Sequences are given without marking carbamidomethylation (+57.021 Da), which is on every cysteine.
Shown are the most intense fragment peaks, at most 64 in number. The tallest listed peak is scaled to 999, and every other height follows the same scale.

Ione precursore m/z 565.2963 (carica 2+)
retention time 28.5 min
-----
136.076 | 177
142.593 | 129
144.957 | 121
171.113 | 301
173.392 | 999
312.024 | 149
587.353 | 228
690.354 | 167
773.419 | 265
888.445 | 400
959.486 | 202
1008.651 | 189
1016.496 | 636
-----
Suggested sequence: IGADGEVAELR (99%)
Modifications: none | Formula: C47H80N14O18 | Calculated monoisotopic mass: 1128.5775 Da | Bonds covered: 5 of 10 | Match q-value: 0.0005 | Protein: DNA-directed RNA polymerase subunit beta' (rpoC, A0A0D8FX28)
Labelled peaks: 1016.496 [y(10)], 888.445 [y(8)], 171.113 [b(2)], 773.419 [y(7)], 587.353 [y(5)], 959.486 [y(9)]

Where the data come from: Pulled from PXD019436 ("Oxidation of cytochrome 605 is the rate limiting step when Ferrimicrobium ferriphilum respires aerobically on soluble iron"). Sample: Ferrimicrobium acidiphilum DSM 19497. Sample details: run type: fraction series; strain: DSM 19497; material: cells; fraction: basic reverse phase fraction 03. Enzyme: trypsin. Fragmentation by HCD; spectra measured on Orbitrap Fusion.